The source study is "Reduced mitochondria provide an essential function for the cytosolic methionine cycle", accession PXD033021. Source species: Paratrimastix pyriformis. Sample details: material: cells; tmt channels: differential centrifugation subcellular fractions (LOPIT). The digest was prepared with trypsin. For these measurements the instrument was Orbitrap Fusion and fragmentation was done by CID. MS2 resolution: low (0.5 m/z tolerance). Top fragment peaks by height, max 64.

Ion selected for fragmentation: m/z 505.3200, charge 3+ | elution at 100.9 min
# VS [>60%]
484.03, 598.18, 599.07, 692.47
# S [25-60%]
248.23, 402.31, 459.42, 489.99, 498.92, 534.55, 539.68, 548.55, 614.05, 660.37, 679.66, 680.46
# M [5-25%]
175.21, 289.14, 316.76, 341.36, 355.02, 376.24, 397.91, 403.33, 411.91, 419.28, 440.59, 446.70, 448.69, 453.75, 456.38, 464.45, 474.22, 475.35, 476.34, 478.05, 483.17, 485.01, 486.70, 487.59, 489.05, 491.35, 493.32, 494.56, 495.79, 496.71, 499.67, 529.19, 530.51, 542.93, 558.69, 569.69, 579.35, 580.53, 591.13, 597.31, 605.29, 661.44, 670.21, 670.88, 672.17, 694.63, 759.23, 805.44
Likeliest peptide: [+229.1629]-RPLLLSSVMLR (confidence 99%)
Elemental formula: C65[13C]4H125N18[15N]O16S; Monoisotopic mass: 1512.9377 Da; Precursor error: +0.3 ppm; Explained intensity: 22%; Bonds covered: 7 of 10; Source protein: Pre-mRNA-splicing factor SYF1 (PAPYR_5977, A0ABQ8ULS6); Residues whose order the peaks leave open: R1-L4
Explained peaks: 175.21 = y1 | 419.28 = y3 | 605.29 = y5 | 692.47 = y6 | 805.44 = y7 | 411.91 = b5²⁺ | 498.92 = b7²⁺ | 548.55 = b8²⁺ | 614.05 = b9²⁺ | 579.35 = b3-NH3